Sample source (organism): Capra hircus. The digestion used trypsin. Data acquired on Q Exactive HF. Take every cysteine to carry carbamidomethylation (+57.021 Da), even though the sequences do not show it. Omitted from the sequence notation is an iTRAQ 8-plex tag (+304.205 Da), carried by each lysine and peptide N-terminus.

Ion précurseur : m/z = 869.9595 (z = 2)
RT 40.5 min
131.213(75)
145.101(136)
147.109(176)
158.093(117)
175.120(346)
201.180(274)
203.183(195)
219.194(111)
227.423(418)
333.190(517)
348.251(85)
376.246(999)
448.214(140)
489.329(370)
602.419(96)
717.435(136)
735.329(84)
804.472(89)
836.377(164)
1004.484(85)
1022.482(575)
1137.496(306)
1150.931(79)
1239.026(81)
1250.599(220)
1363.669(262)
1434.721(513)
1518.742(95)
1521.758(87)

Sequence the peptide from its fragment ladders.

From precursor m/z 869.9595 and charge 2+, the neutral mass comes to 1737.904 Da.

y ladder from the C-terminus, baseline water + proton = 19.018:
y1 175.120: +156.102 = R
y3 333.190: +158.070 = perhaps A + S, or G + T (order unknown)
y4 448.214: +115.024 = D
y ion 735.329: +287.115 = perhaps T + W (order unknown)
y ion 836.377: +101.048 = T
y ion 1022.482: +186.105 = perhaps S + V (order unknown)
y ion 1137.496: +115.014 = D
y ion 1250.599: +113.103 = L/I
y ion 1363.669: +113.070 = L/I
Intact peptide (MH+) less the final y ion: 375.24 = A with the terminal +304.21

We read the b series from the N-terminus, starting from a proton (1.007):
b1 376.246: +375.239 = A with the terminal +304.21
b2 489.329: +113.083 = L/I
b3 602.419: +113.090 = L/I
b4 717.435: +115.016 = D
b5 804.472: +87.037 = S

b 804.472 plus y 836.377 differs from the neutral mass plus two protons by 99.07 = V

What the steps support is ALLDSVT{287.115}D{158.070}R; they leave the rest open. Any L could be I.

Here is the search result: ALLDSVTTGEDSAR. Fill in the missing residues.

TGE accounts for the 287.115 gap (calc. 287.112).
SA accounts for the 158.070 gap (calc. 158.069).
Peptide mass: 1737.905 Da (calculated).

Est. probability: 0.99
What each peak is:
b1: 376.246
y10: 1022.482
y3: 333.190
b2: 489.329
y1: 175.120
y11: 1137.496
y13: 1363.669
y12: 1250.599
y8: 836.377
y4: 448.214
b4: 717.435
y1-NH3: 158.093
b3: 602.419
b5: 804.472
a1: 348.251
y10-H2O: 1004.484
y7: 735.329